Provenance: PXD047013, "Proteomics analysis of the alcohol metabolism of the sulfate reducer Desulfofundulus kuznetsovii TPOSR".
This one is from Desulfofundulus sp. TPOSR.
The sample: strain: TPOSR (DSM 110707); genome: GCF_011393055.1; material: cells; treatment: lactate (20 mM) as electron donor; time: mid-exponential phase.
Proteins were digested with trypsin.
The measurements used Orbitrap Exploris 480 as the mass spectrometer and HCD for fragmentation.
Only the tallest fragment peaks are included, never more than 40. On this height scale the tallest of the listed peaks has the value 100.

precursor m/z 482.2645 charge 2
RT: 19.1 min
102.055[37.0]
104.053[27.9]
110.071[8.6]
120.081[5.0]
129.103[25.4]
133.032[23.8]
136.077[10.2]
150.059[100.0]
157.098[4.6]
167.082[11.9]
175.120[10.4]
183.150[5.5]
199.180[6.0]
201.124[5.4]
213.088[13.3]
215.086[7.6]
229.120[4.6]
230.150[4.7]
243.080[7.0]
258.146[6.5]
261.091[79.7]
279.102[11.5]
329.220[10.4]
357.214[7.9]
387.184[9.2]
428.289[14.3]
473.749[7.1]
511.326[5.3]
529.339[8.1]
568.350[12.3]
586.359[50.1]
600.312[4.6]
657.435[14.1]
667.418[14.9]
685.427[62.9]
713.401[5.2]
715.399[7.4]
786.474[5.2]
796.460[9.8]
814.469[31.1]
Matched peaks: 150.059 = y1 | 279.102 = y2 | 230.150 = b2 | 329.220 = b3 | 428.289 = b4 | 529.339 = b5 | 586.359 = b6 | 685.427 = b7 | 814.469 = b8 | 261.091 = y2-H2O | 511.326 = b5-H2O | 568.350 = b6-H2O | 667.418 = b7-H2O | 796.460 = b8-H2O | 657.435 = a7 | 786.474 = a8 | 473.749 = precursor-NH3 2+ | 129.103 = internal-GV-CO | 157.098 = internal-GV | 201.124 = internal-TV | 229.120 = internal-VE | 258.146 = internal-VTG | 357.214 = internal-VVTG | 102.055 = immonium E | 104.053 = immonium M
First choice: KTVVTGVEM (prob. 99%)
Calculated mass: 962.5107 Da
Precursor mass error: +3.9 ppm
Peptide ends: one end was not made by the enzyme